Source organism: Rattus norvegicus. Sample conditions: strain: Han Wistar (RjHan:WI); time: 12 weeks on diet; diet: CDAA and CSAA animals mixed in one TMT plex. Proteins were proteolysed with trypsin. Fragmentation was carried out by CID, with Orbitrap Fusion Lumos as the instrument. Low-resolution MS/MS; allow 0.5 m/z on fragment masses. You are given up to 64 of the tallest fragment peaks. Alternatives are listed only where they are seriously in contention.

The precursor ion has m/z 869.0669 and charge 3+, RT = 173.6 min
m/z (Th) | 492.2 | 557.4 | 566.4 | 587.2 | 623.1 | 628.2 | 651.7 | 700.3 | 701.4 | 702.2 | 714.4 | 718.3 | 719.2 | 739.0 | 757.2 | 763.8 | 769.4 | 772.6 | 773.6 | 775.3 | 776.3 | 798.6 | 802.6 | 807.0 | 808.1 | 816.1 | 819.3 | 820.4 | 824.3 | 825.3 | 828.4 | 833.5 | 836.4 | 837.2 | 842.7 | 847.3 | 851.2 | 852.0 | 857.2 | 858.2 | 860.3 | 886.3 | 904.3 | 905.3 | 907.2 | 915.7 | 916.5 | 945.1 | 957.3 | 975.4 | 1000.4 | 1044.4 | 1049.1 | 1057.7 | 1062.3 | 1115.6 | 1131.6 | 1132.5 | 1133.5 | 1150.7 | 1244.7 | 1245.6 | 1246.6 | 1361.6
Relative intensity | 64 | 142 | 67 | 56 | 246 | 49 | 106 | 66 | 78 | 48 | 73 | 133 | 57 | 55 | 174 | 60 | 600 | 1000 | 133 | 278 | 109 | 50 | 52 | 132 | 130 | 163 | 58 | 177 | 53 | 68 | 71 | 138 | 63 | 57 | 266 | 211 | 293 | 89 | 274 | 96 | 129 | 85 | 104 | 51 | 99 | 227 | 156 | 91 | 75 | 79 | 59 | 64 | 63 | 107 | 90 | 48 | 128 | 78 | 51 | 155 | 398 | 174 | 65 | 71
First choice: (tmt)-TEGAIDDSLIGGNASAEGPEGEGTE (prob. 90%)
Molecular formula: C103[13C]4H170N27[15N]O47
Precursor error: -3.4 ppm
Backbone bonds with an ion: 10 of 24
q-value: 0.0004
Stretches of unproven order: T1-I5, D6-L9, G11-A14, P19-E20, G21-E22, G23-E25
Peak assignments: 772.6 b14²⁺; 1244.7 b10; 775.3 y8; 1245.6 b10 13C; 757.2 y8-H2O; 816.1 b15²⁺; 1150.7 b22²⁺; 718.3 y7; 807.0 b15-H2O²⁺; 1131.6 b9; 776.3 y8 13C; 1057.7 b20²⁺; 904.3 y9; 907.2 b17-H2O²⁺; 1062.3 y11; 886.3 y9-H2O; 975.4 y10; 701.4 b5; 1132.5 b9 13C; 957.3 y10-H2O; 1361.6 y15; 700.3 y7-H2O; 492.2 y5; 1044.4 y11-H2O; 719.2 y7 13C; 905.3 y9 13C